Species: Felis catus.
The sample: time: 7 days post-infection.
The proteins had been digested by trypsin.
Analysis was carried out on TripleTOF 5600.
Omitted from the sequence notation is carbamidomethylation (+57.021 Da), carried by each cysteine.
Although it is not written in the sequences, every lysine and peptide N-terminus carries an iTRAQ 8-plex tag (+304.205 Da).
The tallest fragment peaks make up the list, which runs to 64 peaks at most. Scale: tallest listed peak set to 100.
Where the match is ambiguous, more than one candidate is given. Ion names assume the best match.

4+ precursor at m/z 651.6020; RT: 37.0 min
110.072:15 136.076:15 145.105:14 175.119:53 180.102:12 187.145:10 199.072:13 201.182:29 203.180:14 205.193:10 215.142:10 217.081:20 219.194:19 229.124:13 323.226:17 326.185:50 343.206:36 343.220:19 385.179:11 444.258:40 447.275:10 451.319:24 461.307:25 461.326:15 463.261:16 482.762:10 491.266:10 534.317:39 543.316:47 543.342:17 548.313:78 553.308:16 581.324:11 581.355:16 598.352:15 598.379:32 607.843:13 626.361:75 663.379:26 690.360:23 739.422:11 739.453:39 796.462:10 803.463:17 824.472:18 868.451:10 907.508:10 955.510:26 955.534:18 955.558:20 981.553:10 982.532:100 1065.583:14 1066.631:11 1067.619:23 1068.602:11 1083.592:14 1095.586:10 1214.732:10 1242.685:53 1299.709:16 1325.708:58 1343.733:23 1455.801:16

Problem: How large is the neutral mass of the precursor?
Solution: Applying (m/z − 1.00728) × 4 yields 2602.379 Da.

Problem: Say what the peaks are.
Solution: 982.532 (b6) | 548.313 (b7++) | 626.361 (y6-CH4SO) | 1325.708 (b9-H2O) | 175.119 (y1) | 1242.685 (b8) | 326.185 (y3-NH3) | 543.316 (y5) | 444.258 (y4) | 343.206 (y3) | 598.379 (b2) | 663.379 (b9-H2O++) | 461.307 (b1) | 690.360 (y6) | 1343.733 (b9) | 217.081 (int(SE)) | 824.472 (b4) | 463.261 (b5++) | 581.355 (b2-NH3) | 110.072 (immonium H) | 199.072 (int(SE-H2O)) | 907.508 (b5-H2O) | 482.762 (b6-H2O++)

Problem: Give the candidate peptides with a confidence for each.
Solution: RHPETGLFTLQSELM[Oxidation]VTPAR (0.99)